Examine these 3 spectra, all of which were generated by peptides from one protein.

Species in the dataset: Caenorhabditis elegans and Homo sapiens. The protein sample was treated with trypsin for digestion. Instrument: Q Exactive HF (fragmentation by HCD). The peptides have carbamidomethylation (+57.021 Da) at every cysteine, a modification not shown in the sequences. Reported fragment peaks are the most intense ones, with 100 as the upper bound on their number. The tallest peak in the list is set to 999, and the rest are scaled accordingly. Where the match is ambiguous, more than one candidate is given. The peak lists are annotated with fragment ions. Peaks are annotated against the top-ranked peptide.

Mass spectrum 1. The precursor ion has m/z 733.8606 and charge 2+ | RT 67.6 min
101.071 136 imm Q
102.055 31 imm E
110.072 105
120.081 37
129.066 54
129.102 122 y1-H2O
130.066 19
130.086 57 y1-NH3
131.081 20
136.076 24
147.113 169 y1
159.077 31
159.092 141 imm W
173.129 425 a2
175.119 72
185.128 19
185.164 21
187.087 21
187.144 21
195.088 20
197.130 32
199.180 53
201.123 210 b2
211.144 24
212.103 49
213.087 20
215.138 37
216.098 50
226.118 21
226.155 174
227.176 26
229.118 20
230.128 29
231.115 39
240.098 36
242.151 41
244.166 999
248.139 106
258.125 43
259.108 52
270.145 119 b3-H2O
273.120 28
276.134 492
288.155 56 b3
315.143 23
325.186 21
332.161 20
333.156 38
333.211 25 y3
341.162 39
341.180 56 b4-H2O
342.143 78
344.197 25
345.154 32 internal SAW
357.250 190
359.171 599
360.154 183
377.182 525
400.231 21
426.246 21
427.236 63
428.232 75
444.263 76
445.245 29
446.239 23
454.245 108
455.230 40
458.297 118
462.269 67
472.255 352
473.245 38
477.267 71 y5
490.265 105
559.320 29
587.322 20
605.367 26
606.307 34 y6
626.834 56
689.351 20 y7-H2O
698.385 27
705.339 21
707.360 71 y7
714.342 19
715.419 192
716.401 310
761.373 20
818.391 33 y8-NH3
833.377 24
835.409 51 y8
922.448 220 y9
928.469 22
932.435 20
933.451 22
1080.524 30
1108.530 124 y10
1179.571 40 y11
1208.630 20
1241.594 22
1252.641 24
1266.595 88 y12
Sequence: SISAWSQTEGSSVK
Estimated confidence: firm

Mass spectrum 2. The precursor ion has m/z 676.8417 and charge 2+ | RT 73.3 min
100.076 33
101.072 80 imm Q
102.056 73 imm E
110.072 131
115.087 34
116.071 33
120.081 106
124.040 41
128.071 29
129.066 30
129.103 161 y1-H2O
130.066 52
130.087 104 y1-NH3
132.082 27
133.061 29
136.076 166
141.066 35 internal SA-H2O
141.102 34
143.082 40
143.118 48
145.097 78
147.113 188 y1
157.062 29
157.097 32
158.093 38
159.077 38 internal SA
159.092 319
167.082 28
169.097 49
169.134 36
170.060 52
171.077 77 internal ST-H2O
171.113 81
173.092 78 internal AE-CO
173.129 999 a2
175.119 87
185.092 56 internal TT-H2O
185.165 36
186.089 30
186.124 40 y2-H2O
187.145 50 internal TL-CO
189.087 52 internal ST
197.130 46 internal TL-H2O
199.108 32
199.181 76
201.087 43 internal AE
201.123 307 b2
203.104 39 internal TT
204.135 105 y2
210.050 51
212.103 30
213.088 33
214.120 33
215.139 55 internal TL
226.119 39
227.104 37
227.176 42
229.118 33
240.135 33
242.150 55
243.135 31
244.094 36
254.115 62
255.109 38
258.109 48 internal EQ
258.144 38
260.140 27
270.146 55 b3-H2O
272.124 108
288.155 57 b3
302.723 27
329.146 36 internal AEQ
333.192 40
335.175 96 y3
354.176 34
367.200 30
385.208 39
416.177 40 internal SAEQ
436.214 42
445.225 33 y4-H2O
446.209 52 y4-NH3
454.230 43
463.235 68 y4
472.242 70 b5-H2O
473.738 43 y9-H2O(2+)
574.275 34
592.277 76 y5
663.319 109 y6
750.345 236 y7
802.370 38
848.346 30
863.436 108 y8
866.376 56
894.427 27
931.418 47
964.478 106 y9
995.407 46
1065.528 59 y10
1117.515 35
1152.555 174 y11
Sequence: SISTTLSAEQMGK
Estimated confidence: firm

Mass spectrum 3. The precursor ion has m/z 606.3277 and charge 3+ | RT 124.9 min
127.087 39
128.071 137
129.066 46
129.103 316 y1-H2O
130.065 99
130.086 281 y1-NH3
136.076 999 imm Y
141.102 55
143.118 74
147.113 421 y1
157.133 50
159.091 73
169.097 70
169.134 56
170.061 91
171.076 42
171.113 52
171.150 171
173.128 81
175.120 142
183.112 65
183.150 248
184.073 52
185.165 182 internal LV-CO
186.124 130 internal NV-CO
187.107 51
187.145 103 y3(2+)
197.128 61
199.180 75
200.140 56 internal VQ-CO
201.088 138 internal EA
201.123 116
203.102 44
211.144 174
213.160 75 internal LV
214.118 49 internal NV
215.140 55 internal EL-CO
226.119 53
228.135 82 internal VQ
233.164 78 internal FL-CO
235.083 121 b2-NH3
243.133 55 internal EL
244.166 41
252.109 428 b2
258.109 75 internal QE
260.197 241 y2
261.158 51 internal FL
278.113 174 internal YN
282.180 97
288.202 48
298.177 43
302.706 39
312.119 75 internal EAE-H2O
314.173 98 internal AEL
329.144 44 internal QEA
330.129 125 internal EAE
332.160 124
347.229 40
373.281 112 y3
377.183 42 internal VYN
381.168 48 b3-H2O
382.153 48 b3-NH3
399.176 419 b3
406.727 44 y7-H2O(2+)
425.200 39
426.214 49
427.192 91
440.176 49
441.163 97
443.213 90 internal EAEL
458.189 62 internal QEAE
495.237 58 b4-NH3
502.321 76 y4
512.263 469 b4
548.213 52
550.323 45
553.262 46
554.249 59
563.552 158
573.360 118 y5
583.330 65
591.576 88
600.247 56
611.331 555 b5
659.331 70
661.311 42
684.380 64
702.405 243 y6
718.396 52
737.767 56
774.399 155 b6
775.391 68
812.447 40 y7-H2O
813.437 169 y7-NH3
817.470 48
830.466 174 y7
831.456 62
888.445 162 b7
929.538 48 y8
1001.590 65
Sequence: NHFLVYNVQEAELIK
Estimated confidence: firm

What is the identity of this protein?
CUB_2 domain-containing protein (B0024.4, Q17420, Caenorhabditis elegans).

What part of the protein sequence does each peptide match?
SISTTLSAEQMGK (94-106), NHFLVYNVQEAELIK (122-136), SISAWSQTEGSSVK (163-176).

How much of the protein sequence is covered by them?
The protein has 390 residues and they cover 42 of them (11%).